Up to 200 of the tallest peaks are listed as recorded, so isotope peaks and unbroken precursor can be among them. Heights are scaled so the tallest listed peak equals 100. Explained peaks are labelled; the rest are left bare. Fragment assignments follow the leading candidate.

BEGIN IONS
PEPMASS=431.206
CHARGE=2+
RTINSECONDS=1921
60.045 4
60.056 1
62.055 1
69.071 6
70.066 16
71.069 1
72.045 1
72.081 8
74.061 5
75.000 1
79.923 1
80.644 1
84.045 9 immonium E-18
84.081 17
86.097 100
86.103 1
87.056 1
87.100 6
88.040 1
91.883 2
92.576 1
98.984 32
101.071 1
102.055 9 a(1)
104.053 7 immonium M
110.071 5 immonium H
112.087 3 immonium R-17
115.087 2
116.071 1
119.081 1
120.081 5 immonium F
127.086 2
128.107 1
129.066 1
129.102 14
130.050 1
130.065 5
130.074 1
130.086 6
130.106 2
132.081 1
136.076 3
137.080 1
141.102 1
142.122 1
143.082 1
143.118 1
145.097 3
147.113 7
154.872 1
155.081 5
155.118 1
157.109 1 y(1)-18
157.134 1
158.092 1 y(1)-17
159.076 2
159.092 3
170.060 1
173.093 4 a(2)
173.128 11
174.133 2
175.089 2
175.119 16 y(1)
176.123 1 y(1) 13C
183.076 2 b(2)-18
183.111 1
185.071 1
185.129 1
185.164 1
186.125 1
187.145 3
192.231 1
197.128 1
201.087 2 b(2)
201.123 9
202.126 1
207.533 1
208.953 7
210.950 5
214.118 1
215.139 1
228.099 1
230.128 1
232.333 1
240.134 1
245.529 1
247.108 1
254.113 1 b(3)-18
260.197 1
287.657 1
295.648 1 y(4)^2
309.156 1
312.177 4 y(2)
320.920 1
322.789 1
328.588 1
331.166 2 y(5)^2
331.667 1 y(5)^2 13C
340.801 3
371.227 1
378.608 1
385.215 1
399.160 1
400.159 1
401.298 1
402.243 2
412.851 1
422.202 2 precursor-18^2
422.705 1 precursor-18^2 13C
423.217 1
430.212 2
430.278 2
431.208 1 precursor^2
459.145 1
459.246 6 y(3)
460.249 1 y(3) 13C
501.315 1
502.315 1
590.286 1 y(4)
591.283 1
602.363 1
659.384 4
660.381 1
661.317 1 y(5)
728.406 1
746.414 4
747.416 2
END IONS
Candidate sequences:
* EAAMFHR (80%)
Measured neutral mass: 860.397 Da

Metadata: Species: Homo sapiens. Sample details: material: brain tissue, Brodmann area 39; extract: sarkosyl-insoluble fraction; clinical group: corticobasal degeneration. Proteolytic enzyme: trypsin. Recorded with HCD fragmentation (instrument: Q Exactive HF).